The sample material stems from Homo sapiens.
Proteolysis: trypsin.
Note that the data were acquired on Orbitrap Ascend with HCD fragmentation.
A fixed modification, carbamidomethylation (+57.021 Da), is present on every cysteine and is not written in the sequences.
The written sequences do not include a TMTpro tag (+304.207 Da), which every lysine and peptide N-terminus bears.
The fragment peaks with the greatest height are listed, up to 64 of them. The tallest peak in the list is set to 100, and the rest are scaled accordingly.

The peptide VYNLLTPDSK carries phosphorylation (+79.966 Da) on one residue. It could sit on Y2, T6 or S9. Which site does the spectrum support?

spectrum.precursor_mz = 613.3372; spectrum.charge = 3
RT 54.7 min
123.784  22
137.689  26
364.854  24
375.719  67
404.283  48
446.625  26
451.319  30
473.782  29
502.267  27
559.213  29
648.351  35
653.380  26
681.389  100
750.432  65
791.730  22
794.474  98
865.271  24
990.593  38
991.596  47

With the modification at T6, the peptide reads VYNLLT[Phospho]PDSK. The modification must be on T6, not on S9, to fit y4^2 at 375.719, y3 at 653.380 and y4 at 750.432. The signal assigned to b3 at 681.389 and b4 at 794.474 is compatible with T6 and not with Y2.

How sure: secure
Annotation: 451.319 (y1), 653.380 (y3), 750.432 (y4), 375.719 (y4^2), 404.283 (b1), 681.389 (b3), 794.474 (b4), 473.782 (y6-H3PO4^2), 990.593 (b6-H3PO4), 991.596 (b6-H3PO4 M+1)